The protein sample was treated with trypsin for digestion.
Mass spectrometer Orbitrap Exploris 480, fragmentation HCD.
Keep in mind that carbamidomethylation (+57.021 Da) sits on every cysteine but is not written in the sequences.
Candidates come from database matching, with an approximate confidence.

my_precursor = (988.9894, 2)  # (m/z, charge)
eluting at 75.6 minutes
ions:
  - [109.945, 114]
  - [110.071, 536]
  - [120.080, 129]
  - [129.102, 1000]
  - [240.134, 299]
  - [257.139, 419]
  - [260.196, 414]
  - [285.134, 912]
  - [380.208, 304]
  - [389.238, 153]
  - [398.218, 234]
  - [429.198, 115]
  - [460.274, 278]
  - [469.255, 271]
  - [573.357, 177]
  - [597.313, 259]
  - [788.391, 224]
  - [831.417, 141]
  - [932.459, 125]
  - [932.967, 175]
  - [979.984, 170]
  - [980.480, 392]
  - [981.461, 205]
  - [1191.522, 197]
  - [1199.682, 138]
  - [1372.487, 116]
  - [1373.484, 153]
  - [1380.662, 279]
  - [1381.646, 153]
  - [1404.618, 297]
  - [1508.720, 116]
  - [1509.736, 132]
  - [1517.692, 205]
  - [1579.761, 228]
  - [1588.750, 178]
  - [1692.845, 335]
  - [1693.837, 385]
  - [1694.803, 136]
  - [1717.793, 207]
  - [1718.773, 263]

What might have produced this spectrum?
HFLAQSFNTNEDIAEKL, confident, 99%

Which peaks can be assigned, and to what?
{"y2": 260.196, "y3": 389.238, "y4": 460.274, "y5": 573.357, "y12": 1380.662, "y13": 1508.720, "y14": 1579.761, "y15": 1692.845, "b2": 285.134, "b3": 398.218, "b4": 469.255, "b5": 597.313, "b7": 831.417, "b12": 1404.618, "b13": 1517.692, "b14": 1588.750, "b15": 1717.793, "b3-18": 380.208, "a2": 257.139, "prec-18^2": 979.984, "prec-17^2": 980.480, "internal-EDIA": 429.198, "immonium H": 110.071, "immonium F": 120.080, "y13 iso1": 1509.736, "y15 iso1": 1693.837}